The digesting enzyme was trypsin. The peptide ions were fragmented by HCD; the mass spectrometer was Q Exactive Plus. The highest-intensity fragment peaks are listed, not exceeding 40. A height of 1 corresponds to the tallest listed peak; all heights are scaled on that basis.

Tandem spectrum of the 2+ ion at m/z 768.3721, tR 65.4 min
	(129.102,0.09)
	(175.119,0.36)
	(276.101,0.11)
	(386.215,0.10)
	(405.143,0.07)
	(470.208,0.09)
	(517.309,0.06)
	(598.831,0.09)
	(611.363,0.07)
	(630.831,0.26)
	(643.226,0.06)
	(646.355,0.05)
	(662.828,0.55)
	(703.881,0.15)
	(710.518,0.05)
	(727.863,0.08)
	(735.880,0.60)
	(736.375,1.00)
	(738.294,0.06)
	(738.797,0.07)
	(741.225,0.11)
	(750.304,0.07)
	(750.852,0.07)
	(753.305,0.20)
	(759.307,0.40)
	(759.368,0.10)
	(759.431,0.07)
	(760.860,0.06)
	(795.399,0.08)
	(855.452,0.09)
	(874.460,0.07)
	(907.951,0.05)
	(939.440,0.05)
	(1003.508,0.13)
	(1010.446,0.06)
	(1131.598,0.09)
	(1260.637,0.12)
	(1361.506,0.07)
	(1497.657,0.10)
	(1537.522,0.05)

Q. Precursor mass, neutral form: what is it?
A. The calculation (m/z − 1.00728) × 2 returns 1534.730 Da.

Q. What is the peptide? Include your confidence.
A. M[Oxidation]QEKEDLETGLAR 99%

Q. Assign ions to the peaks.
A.
ion	m/z
parent-64^2+	736.38
b6-18	759.31
y1	175.12
y11^2+	630.83
y9	1003.51
y11	1260.64
b2	276.10
parent-18^2+	759.37
y10	1131.60
y8	874.46
b3	405.14
y7	759.43
y5	517.31
y6	646.36

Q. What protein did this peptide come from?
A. Dishevelled associated activator of morphogenesis, isoform D (DAAM, M9MSM5), residues 814 to 826.

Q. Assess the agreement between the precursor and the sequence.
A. Calculated m/z: 768.3721; error: 0.0 ppm.

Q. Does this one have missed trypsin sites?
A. 1, on the C-terminal side of K4.